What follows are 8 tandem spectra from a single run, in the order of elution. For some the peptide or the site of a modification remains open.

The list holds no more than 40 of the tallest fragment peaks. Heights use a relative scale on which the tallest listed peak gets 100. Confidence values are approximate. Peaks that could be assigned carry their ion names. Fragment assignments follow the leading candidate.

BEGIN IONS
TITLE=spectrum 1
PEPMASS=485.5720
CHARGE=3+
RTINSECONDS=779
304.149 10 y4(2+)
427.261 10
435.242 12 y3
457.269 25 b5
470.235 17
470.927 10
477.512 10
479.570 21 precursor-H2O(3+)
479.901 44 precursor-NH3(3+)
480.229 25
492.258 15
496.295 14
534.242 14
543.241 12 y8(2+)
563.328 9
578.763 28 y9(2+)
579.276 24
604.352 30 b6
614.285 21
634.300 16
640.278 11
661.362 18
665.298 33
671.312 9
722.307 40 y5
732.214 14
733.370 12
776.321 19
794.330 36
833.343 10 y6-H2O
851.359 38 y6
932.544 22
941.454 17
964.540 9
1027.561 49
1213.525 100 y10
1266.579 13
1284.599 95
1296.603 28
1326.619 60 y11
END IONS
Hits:
1. KLGASFEDD(cam)C(cam)KK - 40%
2. KLGASFEDDC(cam)K(cam)K - 15%
3. KLGASFE(cam)DDC(cam)KK - 10%
Same sequence; the site is what is uncertain.
Observed mass: 1453.694 Da

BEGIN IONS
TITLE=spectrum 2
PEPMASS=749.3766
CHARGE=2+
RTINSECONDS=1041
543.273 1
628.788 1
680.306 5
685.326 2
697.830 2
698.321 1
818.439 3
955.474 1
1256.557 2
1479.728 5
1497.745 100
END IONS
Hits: unidentified
Observed mass: 1496.739 Da

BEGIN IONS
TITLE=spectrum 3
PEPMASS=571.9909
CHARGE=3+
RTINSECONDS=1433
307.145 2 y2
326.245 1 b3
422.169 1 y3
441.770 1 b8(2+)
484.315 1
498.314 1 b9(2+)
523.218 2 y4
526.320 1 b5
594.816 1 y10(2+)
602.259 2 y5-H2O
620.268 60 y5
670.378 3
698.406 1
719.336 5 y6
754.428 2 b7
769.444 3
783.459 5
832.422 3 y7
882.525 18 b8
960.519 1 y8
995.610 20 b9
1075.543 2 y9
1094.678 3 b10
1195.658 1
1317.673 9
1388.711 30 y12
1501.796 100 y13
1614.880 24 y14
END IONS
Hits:
1. VLLGE(me)LDKLVPTDC(cam)K - 80%
Observed mass: 1712.951 Da

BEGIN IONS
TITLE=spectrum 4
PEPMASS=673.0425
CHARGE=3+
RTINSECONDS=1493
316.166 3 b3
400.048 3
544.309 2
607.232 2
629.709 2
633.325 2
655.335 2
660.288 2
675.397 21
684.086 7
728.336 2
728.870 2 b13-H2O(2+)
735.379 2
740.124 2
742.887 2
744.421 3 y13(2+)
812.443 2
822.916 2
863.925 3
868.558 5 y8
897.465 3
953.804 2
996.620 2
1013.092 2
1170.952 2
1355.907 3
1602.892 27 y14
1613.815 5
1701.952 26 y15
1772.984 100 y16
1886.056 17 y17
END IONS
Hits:
1. MLAVDYD(cam)GVKPDILILGK - 20%
2. MLAVDYDGVK(cam)PDILILGK - 10%
Same sequence; the site is what is uncertain.
Observed mass: 2016.106 Da

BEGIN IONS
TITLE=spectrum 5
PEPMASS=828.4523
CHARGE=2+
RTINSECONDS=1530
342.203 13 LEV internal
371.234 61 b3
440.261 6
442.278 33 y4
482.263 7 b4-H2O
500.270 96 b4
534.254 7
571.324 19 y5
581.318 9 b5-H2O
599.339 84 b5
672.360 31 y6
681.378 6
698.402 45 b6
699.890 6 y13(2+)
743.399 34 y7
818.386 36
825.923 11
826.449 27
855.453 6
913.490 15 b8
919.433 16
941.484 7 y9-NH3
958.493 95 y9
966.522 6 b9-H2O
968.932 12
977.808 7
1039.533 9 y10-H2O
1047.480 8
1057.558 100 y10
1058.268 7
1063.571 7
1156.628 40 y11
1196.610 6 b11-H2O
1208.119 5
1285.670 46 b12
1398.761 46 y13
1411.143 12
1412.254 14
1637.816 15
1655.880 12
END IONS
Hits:
1. (cam)-SILEVVQSATEAPVR - 60%
Observed mass: 1654.890 Da

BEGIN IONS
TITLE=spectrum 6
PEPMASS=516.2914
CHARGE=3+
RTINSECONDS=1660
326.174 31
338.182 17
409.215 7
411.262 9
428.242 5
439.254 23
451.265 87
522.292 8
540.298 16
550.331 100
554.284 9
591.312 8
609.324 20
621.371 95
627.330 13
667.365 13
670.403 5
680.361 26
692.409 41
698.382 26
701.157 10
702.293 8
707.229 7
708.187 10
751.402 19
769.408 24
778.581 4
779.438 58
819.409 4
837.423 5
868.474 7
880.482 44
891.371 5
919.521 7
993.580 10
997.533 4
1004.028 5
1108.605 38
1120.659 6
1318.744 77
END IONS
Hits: no reliable match
Observed mass: 1545.852 Da

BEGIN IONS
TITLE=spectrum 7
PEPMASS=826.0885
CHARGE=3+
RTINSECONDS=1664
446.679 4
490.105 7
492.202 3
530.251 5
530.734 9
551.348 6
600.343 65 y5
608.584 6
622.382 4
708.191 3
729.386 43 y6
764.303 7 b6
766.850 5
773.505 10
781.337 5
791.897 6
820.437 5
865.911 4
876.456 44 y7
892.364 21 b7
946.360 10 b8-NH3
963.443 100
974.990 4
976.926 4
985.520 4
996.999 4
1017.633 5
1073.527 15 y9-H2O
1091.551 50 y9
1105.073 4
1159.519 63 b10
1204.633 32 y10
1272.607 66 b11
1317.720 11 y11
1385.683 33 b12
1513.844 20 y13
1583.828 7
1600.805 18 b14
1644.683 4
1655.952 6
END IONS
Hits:
1. (cam)-YGWNDAQAPVIIQSFEPTNLR - 30%
Observed mass: 2475.244 Da

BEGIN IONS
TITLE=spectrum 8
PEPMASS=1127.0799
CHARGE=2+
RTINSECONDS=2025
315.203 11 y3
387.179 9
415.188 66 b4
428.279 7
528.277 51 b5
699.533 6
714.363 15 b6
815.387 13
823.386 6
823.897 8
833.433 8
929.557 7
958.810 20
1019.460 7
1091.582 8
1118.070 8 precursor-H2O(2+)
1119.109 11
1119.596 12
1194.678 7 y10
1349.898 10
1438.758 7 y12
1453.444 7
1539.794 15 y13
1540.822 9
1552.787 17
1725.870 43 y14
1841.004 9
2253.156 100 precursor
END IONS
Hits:
1. (cam)-NSGVIWTDETLFEYLLAPK - 40%
Observed mass: 2252.145 Da

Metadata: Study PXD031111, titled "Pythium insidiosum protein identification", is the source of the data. The sample originates from Pythium sp. PV So7. Conditions of this sample: strain: Pi-S; material: cell-free culture filtrate; medium: Sabouraud dextrose broth; time: 7 days; treatment: 37 °C (body temperature). Proteolysis: trypsin. MS used: Bruker Daltonics micrOTOF series.